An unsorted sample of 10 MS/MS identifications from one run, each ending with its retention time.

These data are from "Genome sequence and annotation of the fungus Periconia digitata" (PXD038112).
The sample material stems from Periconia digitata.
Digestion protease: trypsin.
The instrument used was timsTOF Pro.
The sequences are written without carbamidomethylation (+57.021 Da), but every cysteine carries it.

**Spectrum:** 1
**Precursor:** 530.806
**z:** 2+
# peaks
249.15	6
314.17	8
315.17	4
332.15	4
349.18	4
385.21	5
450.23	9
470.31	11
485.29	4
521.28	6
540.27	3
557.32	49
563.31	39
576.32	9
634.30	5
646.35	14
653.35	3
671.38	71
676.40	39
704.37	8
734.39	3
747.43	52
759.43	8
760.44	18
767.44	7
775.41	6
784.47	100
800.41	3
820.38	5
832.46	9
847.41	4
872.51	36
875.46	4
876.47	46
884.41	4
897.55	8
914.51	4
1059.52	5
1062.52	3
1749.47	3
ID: ALEAILTSSR (strong, 90%)
Fragment annotation:
349.18	y(3)
450.23	y(4)
563.31	y(5)
676.40	y(6)
747.43	y(7)
876.47	y(8)
314.17	b(3)
385.21	b(4)
332.15	y(3)-17
Eluted at 25.2 min

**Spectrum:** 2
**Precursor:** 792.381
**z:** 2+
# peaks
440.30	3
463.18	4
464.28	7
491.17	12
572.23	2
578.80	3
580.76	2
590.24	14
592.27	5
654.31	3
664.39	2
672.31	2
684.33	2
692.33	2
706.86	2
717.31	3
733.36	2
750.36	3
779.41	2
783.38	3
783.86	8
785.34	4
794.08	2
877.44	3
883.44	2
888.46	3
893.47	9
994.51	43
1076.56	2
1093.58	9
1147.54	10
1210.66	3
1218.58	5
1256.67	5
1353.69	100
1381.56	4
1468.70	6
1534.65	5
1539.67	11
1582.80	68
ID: DDPYVTNDTVFAVK (very strong, 99%)
Fragment annotation:
464.28	y(4)
664.39	y(6)
779.41	y(7)
893.47	y(8)
994.51	y(9)
1093.58	y(10)
1256.67	y(11)
1353.69	y(12)
1468.70	y(13)
491.17	b(4)
590.24	b(5)
1076.56	y(10)-17
572.23	b(5)-18
463.18	a(4)
783.38	prec-18^2
783.86	prec-17^2
Eluted at 31.5 min

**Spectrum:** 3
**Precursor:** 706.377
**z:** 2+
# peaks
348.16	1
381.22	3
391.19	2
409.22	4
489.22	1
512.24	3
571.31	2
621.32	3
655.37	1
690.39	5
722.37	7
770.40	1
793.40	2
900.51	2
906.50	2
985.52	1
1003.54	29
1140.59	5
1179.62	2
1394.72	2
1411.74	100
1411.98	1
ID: AVTHPIAPLYDSK (very strong, 99%)
Fragment annotation:
512.24	y(4)
722.37	y(6)
793.40	y(7)
906.50	y(8)
1003.54	y(9)
1140.59	y(10)
621.32	y(11)^2
409.22	b(4)
690.39	b(7)
900.51	b(9)
985.52	y(9)-18
381.22	a(4)
1411.74	prec
655.37	internal PIAPLY
Eluted at 17.2 min

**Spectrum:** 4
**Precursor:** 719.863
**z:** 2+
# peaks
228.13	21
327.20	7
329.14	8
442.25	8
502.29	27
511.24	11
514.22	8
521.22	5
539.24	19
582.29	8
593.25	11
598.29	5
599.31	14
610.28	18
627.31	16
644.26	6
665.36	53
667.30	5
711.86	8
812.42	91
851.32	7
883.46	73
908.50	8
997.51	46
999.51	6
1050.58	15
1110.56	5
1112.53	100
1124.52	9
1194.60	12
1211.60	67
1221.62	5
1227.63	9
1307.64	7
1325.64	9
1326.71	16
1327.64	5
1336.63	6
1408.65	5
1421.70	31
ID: INVDNAFYDIVR (very strong, 99%)
Fragment annotation:
502.29	y(4)
665.36	y(5)
812.42	y(6)
883.46	y(7)
997.51	y(8)
1112.53	y(9)
1211.60	y(10)
1325.64	y(11)
228.13	b(2)
327.20	b(3)
627.31	b(6)
1307.64	y(11)-18
539.24	b(5)-17
610.28	b(6)-17
599.31	a(6)
Eluted at 35.4 min

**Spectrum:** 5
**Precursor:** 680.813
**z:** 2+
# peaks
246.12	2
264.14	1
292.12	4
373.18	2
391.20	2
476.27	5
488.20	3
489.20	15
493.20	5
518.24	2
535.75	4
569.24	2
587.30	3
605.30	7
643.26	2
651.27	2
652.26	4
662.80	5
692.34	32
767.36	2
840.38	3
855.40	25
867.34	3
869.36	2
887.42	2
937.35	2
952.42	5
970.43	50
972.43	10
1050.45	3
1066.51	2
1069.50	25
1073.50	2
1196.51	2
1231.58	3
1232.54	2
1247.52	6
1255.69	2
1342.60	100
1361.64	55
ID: QYVDYSESLEK (very strong, 99%)
Fragment annotation:
476.27	y(4)
605.30	y(5)
692.34	y(6)
855.40	y(7)
970.43	y(8)
1069.50	y(9)
1232.54	y(10)
292.12	b(2)
391.20	b(3)
587.30	y(5)-18
952.42	y(8)-18
373.18	b(3)-18
488.20	b(4)-18
489.20	b(4)-17
651.27	b(5)-18
652.26	b(5)-17
867.34	b(7)-18
1196.51	b(10)-18
264.14	a(2)
Eluted at 20.3 min

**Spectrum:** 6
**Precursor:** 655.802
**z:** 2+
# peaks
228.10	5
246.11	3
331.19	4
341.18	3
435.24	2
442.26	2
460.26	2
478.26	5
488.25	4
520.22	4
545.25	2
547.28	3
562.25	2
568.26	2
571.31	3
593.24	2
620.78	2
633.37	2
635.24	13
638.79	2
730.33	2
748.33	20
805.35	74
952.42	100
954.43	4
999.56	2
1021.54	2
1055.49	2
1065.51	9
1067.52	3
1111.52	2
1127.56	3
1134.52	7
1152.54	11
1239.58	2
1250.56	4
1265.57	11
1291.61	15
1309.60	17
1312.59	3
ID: ASSLFGLDEEDK (very strong, 99%)
Fragment annotation:
520.22	y(4)
635.24	y(5)
748.33	y(6)
805.35	y(7)
952.42	y(8)
1065.51	y(9)
1152.54	y(10)
1239.58	y(11)
246.11	b(3)
730.33	y(6)-18
1134.52	y(10)-18
568.26	y(10)-17^2
228.10	b(3)-18
341.18	b(4)-18
488.25	b(5)-18
Eluted at 29.2 min

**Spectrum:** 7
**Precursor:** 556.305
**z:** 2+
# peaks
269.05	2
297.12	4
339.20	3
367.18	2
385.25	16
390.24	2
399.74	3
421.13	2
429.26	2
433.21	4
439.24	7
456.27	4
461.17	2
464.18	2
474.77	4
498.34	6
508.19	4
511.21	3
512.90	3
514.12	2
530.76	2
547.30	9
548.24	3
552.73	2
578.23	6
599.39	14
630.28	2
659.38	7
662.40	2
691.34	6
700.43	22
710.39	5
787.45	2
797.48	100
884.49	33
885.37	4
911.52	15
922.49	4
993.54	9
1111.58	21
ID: EANPTTIPIR (very strong, 99%)
Fragment annotation:
385.25	y(3)
498.34	y(4)
599.39	y(5)
700.43	y(6)
797.48	y(7)
911.52	y(8)
456.27	y(8)^2
390.24	y(7)-18^2
297.12	b(3)-18
547.30	prec-18^2
Eluted at 19.3 min

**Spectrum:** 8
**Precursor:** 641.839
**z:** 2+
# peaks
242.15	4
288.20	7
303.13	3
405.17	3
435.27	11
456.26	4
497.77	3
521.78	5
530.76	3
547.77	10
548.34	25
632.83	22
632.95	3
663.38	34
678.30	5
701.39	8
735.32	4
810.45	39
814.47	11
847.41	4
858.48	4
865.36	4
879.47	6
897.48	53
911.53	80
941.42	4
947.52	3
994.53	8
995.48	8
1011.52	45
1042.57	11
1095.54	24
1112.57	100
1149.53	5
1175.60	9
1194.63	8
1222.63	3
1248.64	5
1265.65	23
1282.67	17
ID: AVTNSFDIFLR (very strong, 99%)
Fragment annotation:
288.20	y(2)
435.27	y(3)
663.38	y(5)
810.45	y(6)
897.48	y(7)
1011.52	y(8)
1112.57	y(9)
735.32	b(7)
995.48	b(9)
879.47	y(7)-18
1095.54	y(9)-17
547.77	y(9)-18^2
1194.63	y(10)-17
632.83	prec-18^2
1282.67	prec
303.13	internal TNS
Eluted at 36.2 min

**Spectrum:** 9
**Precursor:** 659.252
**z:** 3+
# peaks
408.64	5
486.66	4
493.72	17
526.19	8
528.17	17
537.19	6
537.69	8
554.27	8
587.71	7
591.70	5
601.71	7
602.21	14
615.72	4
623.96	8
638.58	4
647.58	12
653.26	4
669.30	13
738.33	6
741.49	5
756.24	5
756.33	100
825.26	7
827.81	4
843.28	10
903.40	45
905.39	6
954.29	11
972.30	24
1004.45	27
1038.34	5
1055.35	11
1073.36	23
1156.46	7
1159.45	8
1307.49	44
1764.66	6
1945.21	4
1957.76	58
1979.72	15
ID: GHDSEDDSETFSDFTMR (very strong, 99%)
Fragment annotation:
554.27	y(4)
669.30	y(5)
756.33	y(6)
903.40	y(7)
1004.45	y(8)
526.19	b(5)
756.24	b(7)
843.28	b(8)
972.30	b(9)
486.66	b(9)^2
1073.36	b(10)
537.19	b(10)^2
1307.49	b(12)
738.33	y(6)-18
493.72	y(8)-18^2
1764.66	y(15)-17
825.26	b(8)-18
954.29	b(9)-18
1055.35	b(10)-18
528.17	b(10)-18^2
601.71	b(11)-18^2
653.26	prec-18^3
Eluted at 26.7 min

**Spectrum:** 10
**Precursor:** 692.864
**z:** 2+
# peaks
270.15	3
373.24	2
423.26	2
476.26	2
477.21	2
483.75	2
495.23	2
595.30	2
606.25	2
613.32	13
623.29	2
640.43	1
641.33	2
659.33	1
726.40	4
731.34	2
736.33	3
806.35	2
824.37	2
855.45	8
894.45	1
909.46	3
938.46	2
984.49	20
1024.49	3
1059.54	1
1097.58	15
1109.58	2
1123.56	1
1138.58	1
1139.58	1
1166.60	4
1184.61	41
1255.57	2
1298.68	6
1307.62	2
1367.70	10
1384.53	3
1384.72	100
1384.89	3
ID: SLSIEEIHDITK (very strong, 99%)
Fragment annotation:
476.26	y(4)
613.32	y(5)
726.40	y(6)
855.45	y(7)
984.49	y(8)
1097.58	y(9)
1184.61	y(10)
659.33	b(6)
909.46	b(8)
1024.49	b(9)
483.75	y(8)-18^2
1166.60	y(10)-18
1384.72	prec
Eluted at 27.0 min